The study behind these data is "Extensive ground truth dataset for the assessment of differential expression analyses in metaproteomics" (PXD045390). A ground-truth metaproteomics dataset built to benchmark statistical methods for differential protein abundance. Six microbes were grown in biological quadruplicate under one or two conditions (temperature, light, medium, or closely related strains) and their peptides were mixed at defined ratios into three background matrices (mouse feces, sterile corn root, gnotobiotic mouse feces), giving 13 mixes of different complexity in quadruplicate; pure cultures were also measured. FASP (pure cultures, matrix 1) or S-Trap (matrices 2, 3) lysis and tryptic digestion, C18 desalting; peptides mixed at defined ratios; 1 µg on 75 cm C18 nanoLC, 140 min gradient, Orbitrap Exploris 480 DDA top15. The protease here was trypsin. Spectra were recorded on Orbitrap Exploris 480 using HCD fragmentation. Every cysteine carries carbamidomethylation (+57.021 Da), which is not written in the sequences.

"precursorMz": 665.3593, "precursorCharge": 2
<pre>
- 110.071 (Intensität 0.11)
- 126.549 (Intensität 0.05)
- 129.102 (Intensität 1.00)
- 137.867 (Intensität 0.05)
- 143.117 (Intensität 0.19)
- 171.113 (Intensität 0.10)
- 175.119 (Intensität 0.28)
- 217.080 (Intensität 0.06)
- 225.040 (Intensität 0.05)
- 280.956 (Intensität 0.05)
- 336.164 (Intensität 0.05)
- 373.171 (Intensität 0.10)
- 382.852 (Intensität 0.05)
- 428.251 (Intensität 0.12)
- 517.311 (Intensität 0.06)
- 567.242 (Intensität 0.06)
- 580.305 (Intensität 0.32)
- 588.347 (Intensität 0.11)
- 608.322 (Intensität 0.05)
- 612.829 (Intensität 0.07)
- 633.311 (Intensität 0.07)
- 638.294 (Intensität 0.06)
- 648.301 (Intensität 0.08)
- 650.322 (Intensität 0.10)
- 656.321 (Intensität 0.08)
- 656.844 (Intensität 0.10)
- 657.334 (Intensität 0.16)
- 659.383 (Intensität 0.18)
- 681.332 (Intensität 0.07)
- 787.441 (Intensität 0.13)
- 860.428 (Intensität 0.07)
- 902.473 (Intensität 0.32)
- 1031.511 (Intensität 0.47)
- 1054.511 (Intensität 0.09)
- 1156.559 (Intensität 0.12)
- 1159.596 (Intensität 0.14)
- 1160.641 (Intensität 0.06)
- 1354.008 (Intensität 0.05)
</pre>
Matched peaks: 175.12 y1 +R, 517.31 y4 +TLQ, 588.35 y5 +A, 659.38 y6 +A, 787.44 y7 +Q, 902.47 y8 +D, 1031.51 y9 +E, 1159.60 y10 +K, 580.31 y10 2+, 171.11 b2 +AV, 428.25 b4 +KE, 143.12 a2, 656.84 prec-NH3 2+, 373.17 int(KED)
Call: AVKEDQAATLQR
Certainty: secure
Modified residues: none | Chemical formula: C55H96N18O20 | Bond coverage: 8 of 11